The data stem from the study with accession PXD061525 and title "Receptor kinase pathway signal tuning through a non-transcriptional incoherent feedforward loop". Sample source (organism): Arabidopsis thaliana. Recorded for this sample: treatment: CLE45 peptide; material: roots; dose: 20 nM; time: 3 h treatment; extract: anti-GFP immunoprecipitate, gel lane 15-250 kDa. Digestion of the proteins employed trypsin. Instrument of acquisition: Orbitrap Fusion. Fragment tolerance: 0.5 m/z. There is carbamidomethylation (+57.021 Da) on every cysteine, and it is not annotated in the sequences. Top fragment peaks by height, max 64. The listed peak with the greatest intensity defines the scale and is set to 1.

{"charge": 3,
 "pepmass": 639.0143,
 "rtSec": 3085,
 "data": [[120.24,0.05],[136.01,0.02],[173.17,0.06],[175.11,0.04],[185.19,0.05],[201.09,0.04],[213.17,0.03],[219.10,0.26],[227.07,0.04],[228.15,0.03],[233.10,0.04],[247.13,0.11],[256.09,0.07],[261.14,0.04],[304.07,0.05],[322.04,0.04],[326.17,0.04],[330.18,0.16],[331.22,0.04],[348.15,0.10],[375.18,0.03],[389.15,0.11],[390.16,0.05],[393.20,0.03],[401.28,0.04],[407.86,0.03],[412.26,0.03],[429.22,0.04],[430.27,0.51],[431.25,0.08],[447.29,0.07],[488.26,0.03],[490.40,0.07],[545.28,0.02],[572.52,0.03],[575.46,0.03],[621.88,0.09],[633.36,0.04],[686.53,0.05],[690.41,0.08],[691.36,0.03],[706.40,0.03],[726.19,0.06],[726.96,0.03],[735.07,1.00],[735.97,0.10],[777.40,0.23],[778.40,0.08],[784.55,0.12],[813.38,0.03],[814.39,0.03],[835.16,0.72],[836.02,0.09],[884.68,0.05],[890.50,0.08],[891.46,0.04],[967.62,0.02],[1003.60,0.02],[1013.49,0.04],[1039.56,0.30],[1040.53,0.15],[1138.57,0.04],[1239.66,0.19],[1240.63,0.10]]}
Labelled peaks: 175.11 is y_1 | 430.27 is y_4 | 545.28 is y_5 | 814.39 is y_7 | 407.86 is y_7++ | 572.52 is y_10++ | 621.88 is y_11++ | 735.07 is y_13++ | 784.55 is y_14++ | 835.16 is y_15++ | 884.68 is y_16++ | 247.13 is b_2 | 348.15 is b_3 | 447.29 is b_4 | 412.26 is y_4-H2O | 330.18 is b_3-H2O | 429.22 is b_4-H2O | 219.10 is a_2 | 431.25 is y_4 isotope
Peptide call: FVTVPEVLSEIRDPASR 0.99
PTMs: none; Calculated mass: 1914.0211 Da; Backbone bonds with an ion: 10 of 16; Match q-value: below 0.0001; Residues the ladder does not order: P5-E6, L8-E10, I11-R12, P14-S16